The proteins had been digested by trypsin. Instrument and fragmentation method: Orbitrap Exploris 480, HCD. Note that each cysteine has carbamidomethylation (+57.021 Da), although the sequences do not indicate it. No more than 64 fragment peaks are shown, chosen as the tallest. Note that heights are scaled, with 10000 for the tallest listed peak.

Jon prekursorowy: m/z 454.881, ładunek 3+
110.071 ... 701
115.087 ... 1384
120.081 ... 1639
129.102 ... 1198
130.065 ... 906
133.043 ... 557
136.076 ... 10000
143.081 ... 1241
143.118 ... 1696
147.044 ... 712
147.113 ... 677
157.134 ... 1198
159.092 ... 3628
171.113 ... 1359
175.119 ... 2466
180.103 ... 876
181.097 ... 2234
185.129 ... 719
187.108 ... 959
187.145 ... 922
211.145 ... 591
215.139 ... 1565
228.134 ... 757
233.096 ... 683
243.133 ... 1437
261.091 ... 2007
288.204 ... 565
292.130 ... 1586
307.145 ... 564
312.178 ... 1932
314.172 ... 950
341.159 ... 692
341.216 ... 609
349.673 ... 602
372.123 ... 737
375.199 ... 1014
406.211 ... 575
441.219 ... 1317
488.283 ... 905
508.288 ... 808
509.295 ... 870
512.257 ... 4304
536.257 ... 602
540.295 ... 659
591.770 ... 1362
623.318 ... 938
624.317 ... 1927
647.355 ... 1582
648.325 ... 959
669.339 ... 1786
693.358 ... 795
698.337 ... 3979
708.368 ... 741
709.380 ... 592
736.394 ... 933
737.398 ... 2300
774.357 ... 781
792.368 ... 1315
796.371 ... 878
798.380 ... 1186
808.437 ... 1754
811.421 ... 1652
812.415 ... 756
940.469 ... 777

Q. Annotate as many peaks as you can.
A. 175.119: y1, 312.178: y2, 441.219: y3, 512.257: y4, 698.337: y5, 349.673: y5(2+), 811.421: y6, 406.211: y6(2+), 940.469: y7, 536.257: y8(2+), 292.130: b2, 341.159: y5-NH3(2+), 591.770: y9-NH3(2+), 215.139: int EL-CO, 233.096: int ME-CO, 243.133: int EL, 261.091: int ME, 110.071: immonium H, 136.076: immonium Y, 159.092: immonium W

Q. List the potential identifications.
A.
* YQMELWAEHR (confidence 99%)

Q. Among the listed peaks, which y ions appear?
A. y1, y2, y3, y4, y5, y6, y7 and y8.

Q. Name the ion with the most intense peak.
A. The annotation at m/z 136.076 is immonium Y, which stands for the immonium ion of tyrosine.

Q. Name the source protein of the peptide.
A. Interleukin-4 receptor subunit alpha (Il4r, P16382), residues 100 to 109 (not unique: other genes encoding it, 1).